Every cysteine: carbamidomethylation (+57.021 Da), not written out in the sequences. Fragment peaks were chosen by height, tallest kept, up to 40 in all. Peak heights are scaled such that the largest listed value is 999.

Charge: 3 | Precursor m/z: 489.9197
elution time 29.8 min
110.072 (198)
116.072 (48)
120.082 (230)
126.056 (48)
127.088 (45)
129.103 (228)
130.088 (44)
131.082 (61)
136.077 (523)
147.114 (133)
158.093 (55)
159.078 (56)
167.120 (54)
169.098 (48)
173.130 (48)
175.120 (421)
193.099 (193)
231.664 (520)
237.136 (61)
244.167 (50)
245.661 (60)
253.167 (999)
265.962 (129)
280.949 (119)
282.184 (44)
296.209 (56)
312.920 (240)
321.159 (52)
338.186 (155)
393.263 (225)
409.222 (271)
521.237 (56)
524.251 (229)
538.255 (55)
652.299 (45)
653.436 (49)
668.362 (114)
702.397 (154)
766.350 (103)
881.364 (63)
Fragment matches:
m/z 175.120: y1 +R
m/z 338.186: y2 +Y
m/z 409.222: y3 +A
m/z 524.251: y4 +D
m/z 766.350: y6 +NQ
m/z 296.209: b2 +(+26.02)-LR
m/z 393.263: b3 +P
m/z 245.661: b4^2+ +P
m/z 702.397: b6 +PD
m/z 158.093: y1-17
m/z 321.159: y2-17
m/z 521.237: int. PPPDN
m/z 136.077: imm. Y
Peptide matches:
1. (+26.02)-LRPPPDNQDAYR (confidence 90%)
Monoisotopic mass: 1466.7266 Da | Error: +7.2 ppm | Share of listed intensity explained: 38% | Residues the ladder does not order: L1-R2, P5-D6, N7-Q8

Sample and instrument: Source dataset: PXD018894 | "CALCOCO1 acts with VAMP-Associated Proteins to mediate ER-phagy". Organism of origin: Homo sapiens. The sample: strain: Flp-In T-REx HEK293; material: cell lysate; genotype: stable expression of EGFP-CALCOCO1; treatment: bait: EGFP-CALCOCO1; extract: GFP immunoprecipitate. Enzyme: trypsin. For these measurements the instrument was Q Exactive and fragmentation was done by HCD.